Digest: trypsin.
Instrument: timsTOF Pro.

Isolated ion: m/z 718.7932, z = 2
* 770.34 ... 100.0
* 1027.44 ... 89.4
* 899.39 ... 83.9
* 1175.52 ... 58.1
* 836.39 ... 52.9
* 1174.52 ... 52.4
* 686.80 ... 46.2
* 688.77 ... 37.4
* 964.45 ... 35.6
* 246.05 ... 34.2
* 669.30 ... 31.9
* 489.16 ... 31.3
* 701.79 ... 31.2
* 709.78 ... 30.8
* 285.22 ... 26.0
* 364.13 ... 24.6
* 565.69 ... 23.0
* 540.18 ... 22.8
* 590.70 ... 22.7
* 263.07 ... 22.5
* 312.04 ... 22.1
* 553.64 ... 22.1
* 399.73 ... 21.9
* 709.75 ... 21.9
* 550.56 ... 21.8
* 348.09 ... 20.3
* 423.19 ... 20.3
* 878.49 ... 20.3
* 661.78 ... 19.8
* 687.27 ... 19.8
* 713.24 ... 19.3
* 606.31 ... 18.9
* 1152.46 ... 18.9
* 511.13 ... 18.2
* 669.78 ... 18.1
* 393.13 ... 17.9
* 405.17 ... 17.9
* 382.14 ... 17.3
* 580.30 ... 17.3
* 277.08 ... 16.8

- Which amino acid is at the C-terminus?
  Arginine (R).

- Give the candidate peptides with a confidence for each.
  DM[Oxidation]FQETM[Oxidation]EAFR (prob. 0.99)

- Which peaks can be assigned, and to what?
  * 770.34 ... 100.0 y6
* 1027.44 ... 89.4 y8
* 899.39 ... 83.9 y7
* 1175.52 ... 58.1 y9 M+1
* 836.39 ... 52.9 none
* 1174.52 ... 52.4 y9
* 686.80 ... 46.2 none
* 688.77 ... 37.4 none
* 964.45 ... 35.6 none
* 246.05 ... 34.2 none
* 669.30 ... 31.9 y5
* 489.16 ... 31.3 none
* 701.79 ... 31.2 none
* 709.78 ... 30.8 precursor-H2O²⁺
* 285.22 ... 26.0 none
* 364.13 ... 24.6 none
* 565.69 ... 23.0 none
* 540.18 ... 22.8 none
* 590.70 ... 22.7 none
* 263.07 ... 22.5 none
* 312.04 ... 22.1 none
* 553.64 ... 22.1 none
* 399.73 ... 21.9 none
* 709.75 ... 21.9 none
* 550.56 ... 21.8 none
* 348.09 ... 20.3 none
* 423.19 ... 20.3 none
* 878.49 ... 20.3 none
* 661.78 ... 19.8 none
* 687.27 ... 19.8 none
* 713.24 ... 19.3 none
* 606.31 ... 18.9 none
* 1152.46 ... 18.9 none
* 511.13 ... 18.2 none
* 669.78 ... 18.1 none
* 393.13 ... 17.9 none
* 405.17 ... 17.9 int FQE
* 382.14 ... 17.3 a3
* 580.30 ... 17.3 none
* 277.08 ... 16.8 none

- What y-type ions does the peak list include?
  y5, y6, y7, y8 and y9.